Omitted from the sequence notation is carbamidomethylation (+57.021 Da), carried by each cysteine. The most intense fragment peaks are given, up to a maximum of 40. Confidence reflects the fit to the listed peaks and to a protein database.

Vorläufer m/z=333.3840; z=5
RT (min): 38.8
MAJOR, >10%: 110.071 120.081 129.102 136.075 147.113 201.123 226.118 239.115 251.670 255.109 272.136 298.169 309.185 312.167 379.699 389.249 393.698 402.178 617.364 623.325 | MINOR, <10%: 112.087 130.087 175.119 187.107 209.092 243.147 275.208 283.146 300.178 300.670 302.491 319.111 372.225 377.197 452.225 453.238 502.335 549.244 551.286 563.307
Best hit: DRITHYFIDLNKK (prob. 0.99)
PTMs: none
Formula: C76H119N21O21
Precursor mass error: -3.2 ppm
Order taken from the database: D1-R2, I3-H5, F7-I8
Fragment assignments: Y immonium = 136.08, F immonium = 120.08, b5 = 623.33, y1-H2O = 129.10, y5²⁺ = 309.19, b2-NH3 = 255.11, y3 = 389.25, y4²⁺ = 251.67, b6²⁺ = 393.70, H immonium = 110.07, b5²⁺ = 312.17, b2 = 272.14, y5 = 617.36, internal TH = 239.12, internal THY = 402.18, y1 = 147.11, R-NH3 immonium = 112.09, y1-NH3 = 130.09, y4 = 502.34, internal THYF = 549.24, internal NK = 243.15, y2 = 275.21, y5-NH3²⁺ = 300.67, y3-NH3 = 372.23, y5-H2O²⁺ = 300.18

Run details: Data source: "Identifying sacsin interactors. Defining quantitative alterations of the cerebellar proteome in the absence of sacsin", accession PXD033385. Species listed for the study: Homo sapiens and Mus musculus. Conditions of this sample: strain: C57BL/6; material: cerebellum; genotype: Sacs knockout; extract: whole tissue lysate (8 M urea); method: Orbitrap Exploris 480. The proteins were cleaved with trypsin. Which fragmentation method? HCD.